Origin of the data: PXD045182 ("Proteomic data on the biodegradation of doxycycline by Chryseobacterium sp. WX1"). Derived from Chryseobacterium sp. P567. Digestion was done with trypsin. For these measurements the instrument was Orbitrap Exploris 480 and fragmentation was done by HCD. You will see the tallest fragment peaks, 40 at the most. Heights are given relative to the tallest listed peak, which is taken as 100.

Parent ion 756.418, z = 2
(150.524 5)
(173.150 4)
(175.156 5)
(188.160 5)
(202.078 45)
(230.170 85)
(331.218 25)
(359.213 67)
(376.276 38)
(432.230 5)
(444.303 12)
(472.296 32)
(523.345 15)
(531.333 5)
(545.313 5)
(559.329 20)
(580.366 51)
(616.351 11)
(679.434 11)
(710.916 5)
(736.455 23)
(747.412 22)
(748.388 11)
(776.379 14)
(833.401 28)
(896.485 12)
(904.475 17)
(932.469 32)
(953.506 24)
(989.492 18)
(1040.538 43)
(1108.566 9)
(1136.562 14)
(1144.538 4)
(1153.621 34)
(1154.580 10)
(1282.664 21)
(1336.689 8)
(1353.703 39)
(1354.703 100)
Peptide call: (+229.16)-ELSGC(+57.02)GVGFK(+229.16) [high, 99%]
PTMs: a TMT 6/10/11-plex tag on the N-terminus, carbamidomethylation on C5 and a TMT 6/10/11-plex tag on K10
Formula: C61[13C]8H112N14[15N]2O19S
Monoisotopic mass: 1510.8219 Da
Explained intensity: 72%
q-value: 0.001
Observed mass: 1510.821 Da
Ion assignments: tag ion (230.170), a1 (331.218), b1 (359.213), y1 (376.276), a2 (444.303), b2 (472.296), y2 (523.345), a3 (531.333), b3 (559.329), y3 (580.366), b4 (616.351), y4 (679.434), y5 (736.455), precursor-H2O²⁺ (747.412), a5 (748.388), b5 (776.379), b6 (833.401), y6 (896.485), a7 (904.475), b7 (932.469), y7 (953.506), b8 (989.492), y8 (1040.538), a9 (1108.566), b9 (1136.562), y9 (1153.621)